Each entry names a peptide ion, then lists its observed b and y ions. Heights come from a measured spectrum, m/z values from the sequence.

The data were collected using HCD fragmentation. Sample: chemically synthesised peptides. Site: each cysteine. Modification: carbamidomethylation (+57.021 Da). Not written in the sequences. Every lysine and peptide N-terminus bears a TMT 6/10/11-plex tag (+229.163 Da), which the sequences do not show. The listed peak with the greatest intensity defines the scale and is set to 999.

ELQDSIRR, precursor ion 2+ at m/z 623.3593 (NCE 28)
175.12 999 y1+
331.22 60 y2+
359.21 170 b1+
444.30 10 y3+
472.30 80 b2+
531.34 220 y4+
536.30 220 b7++
600.36 80 b3+
646.36 20 y5+
715.38 500 b4+
774.42 20 y6+
802.41 110 b5+
887.51 70 y7+
915.50 100 b6+
1071.60 490 b7+

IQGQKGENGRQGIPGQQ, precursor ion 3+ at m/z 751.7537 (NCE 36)
147.08 350 y1+
275.14 80 y2+
332.16 80 y3+
343.25 320 b1+
429.21 999 y4+
471.31 160 b2+
507.33 100 b5++
528.33 60 b3+
535.84 50 b6++
600.36 270 b7++
656.39 50 b4+
657.38 110 b8++
685.89 70 b9++
763.94 100 b10++
799.43 60 y13++
827.97 40 b11++
856.48 290 b12++
863.46 40 y14++
883.47 110 y8+
891.97 170 y15++
913.03 450 b13++
940.50 80 y9+
956.00 230 y16++
990.06 140 b15++
1054.09 120 b16++
1054.54 170 y10+
1240.60 90 y12+

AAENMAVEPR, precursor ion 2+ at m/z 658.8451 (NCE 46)
175.12 789 y1+
272.17 999 y2+
301.21 260 b1+
372.24 150 b2+
500.28 30 y4+
501.29 220 b3+
571.32 40 y5+
615.33 779 b4+
702.36 60 y6+
746.37 370 b5+
816.40 60 y7+
817.41 280 b6+
916.48 40 b7+
1016.48 30 y9+

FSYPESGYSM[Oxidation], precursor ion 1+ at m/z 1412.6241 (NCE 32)
166.05 10 y1+
253.09 50 y2+
377.24 280 b1+
416.15 20 y3+
464.27 669 b2+
560.20 30 y5+
627.33 999 b3+
724.39 50 b4+
786.30 160 y7+
853.43 350 b5+
940.46 190 b6+
949.36 20 y8+
997.48 210 b7+
1160.55 190 b8+
1247.58 100 b9+

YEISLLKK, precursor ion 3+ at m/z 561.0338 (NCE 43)
367.27 70 y2++
376.28 879 y1+
393.23 519 b1+
423.81 160 y3++
480.35 150 y4++
522.28 999 b2+
523.87 340 y5++
580.41 360 y6++
635.36 350 b3+
644.93 320 y7++
653.41 130 b7++
722.39 440 b4+
733.53 190 y2+
835.48 280 b5+
846.62 140 y3+
948.56 210 b6+
959.70 70 y4+
1046.73 160 y5+
1159.82 20 y6+

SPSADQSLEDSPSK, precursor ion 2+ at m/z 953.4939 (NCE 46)
317.20 999 b1+
376.28 519 y1+
414.26 30 b2+
463.31 210 y2+
501.29 280 b3+
560.36 629 y3+
572.32 160 b4+
647.39 579 y4+
687.35 679 b5+
762.42 90 y5+
815.41 160 b6+
891.46 50 y6+
902.44 130 b7+
1004.55 20 y7+
1015.53 20 b8+
1091.58 20 y8+
1144.57 10 b9+
1259.60 30 b10+

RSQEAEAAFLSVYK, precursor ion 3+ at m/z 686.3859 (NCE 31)
270.17 10 y2++
319.71 10 y3++
365.71 40 b4++
376.28 350 y1+
401.22 30 b5++
419.77 10 y5++
465.75 200 b6++
501.26 300 b7++
536.78 829 b8++
539.34 949 y2+
610.32 999 b9++
638.41 350 y3+
664.38 40 y10++
666.86 659 b10++
710.38 500 b11++
725.44 969 y4+
730.40 10 b4+
759.91 110 b12++
838.52 300 y5+
841.44 40 b13++
930.48 60 b6+
985.59 130 y6+
1001.52 50 b7+
1056.63 40 y7+
1072.56 250 b8+
1127.67 30 y8+
1219.63 210 b9+
1332.71 50 b10+
1419.74 30 b11+

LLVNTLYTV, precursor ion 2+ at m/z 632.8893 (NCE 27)
118.09 20 y1+
219.13 659 y2+
343.25 20 b1+
382.20 140 y3+
456.34 30 b2+
555.41 80 b3+
669.45 120 b4+
770.50 529 b5+
883.58 999 b6+
1046.64 509 b7+
1147.69 10 b8+

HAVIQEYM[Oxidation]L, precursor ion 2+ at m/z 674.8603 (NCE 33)
279.14 380 y2+
325.71 60 b4++
367.23 90 b1+
389.74 330 b5++
438.27 180 b2+
442.20 120 y3+
454.26 999 b6++
535.80 220 b7++
537.33 460 b3+
609.31 70 b8++
650.42 450 b4+
699.30 10 y5+
778.48 290 b5+
907.52 470 b6+
1070.58 190 b7+

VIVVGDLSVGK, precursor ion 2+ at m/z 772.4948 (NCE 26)
329.24 659 b1+
376.28 70 y1+
433.30 519 y2+
442.32 619 b2+
532.37 180 y3+
541.39 759 b3+
619.40 370 y4+
640.46 889 b4+
697.48 90 b5+
732.48 949 y5+
812.51 969 b6+
847.51 230 y6+
904.53 999 y7+
925.59 320 b7+
1003.60 649 y8+
1012.62 150 b8+
1102.67 519 y9+
1111.69 220 b9+
1215.75 629 y10+